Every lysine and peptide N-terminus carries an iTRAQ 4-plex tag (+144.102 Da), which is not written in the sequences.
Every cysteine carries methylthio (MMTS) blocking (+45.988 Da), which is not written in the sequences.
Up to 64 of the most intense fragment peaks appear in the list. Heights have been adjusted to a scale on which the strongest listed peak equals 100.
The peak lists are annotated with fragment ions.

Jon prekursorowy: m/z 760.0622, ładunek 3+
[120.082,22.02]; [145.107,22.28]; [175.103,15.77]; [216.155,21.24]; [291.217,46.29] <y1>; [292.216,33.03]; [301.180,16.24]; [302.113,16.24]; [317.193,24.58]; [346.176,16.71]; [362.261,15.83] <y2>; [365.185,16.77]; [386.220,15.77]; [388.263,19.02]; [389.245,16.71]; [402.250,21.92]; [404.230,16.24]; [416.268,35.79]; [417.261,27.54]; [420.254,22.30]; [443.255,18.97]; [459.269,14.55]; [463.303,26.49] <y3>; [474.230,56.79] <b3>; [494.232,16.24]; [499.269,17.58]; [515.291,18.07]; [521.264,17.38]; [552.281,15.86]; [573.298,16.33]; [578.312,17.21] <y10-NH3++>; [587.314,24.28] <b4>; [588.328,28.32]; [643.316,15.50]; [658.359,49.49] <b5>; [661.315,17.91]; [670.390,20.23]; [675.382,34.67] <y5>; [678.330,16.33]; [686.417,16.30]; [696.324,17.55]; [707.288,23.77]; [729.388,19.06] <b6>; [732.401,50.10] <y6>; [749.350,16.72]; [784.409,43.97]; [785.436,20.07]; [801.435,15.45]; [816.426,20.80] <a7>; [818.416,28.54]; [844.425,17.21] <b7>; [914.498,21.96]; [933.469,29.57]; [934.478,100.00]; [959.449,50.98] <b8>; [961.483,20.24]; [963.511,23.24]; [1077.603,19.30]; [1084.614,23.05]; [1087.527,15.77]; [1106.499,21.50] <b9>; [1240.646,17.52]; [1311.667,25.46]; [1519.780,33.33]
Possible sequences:
1. VDDIAADDM[Oxidation]VLDIGPDTAK: 99%
Modifications: oxidation on M9
Formula: C91[13C]6H160N22[15N]2O36S
Precursor mass error: +15.7 ppm
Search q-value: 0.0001
From protein: Phosphoglycerate kinase (pgk, B5ERJ0)

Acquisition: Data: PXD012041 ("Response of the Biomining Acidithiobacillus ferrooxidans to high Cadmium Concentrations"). The sample was taken from Acidithiobacillus ferrooxidans ATCC 53993. Cells washed, sonicated; proteins precipitated, reduced (TCEP), alkylated (MMTS), trypsin-digested, iTRAQ 4-plex labelled (114 control, 115 adapted 100 mM CdSO4, 116 75 mM CdSO4 shock), pooled; nanoLC C18 250 min gradient, TripleTOF 5600 IDA. The sample: strain: ATCC 53993; material: cells; itraq mix: control (114), adapted to 100 mM CdSO4 (115), 60 min shock in 75 mM CdSO4 (116). The proteins were cleaved with trypsin. Analysis was carried out on TripleTOF 5600.